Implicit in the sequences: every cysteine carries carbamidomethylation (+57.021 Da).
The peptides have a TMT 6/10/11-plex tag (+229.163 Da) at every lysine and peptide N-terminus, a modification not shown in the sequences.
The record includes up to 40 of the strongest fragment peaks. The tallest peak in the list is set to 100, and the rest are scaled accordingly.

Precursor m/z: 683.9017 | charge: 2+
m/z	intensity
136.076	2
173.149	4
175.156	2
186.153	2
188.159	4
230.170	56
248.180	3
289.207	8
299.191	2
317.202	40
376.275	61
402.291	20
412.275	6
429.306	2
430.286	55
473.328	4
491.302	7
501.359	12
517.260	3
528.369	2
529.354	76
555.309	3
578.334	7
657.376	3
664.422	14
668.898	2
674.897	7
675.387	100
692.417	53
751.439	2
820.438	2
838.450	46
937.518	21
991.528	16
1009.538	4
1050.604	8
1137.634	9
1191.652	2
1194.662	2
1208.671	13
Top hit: SIVYPSDK
Confidence in the match: firm
Mods: only the fixed ones | Elemental formula: C57[13C]8H105N11[15N]2O18 | Mass error: -1.5 ppm | Matched intensity: 90% | Backbone bonds with an ion: 7 of 7 | Neutral mass: 1365.789 Da | Termini: one end was not made by the enzyme | Residues the ladder does not order: none
Ions assigned: y1 376.275, y2 491.302, y3 578.334, y4 675.387, y5 838.450, y6 937.518, y7 1050.604, b1 317.202, b2 430.286, b3 529.354, b4 692.417, b7 991.528, y4-H2O 657.376, y5-H2O 820.438, b2-H2O 412.275, a1 289.207, a2 402.291, a3 501.359, a4 664.422, parent-H2O++ 674.897, imm Y 136.076, whole tag 230.170

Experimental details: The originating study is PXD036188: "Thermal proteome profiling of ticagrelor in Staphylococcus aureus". The sample was taken from Staphylococcus aureus. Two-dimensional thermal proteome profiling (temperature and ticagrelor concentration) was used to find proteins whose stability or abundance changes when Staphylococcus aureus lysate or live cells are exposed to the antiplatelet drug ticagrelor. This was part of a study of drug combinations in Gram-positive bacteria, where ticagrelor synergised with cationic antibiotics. The sample: tmt mix: ticagrelor doses and temperatures (2D thermal proteome profiling). Proteins were proteolysed with trypsin. Instrument for these spectra: Q Exactive.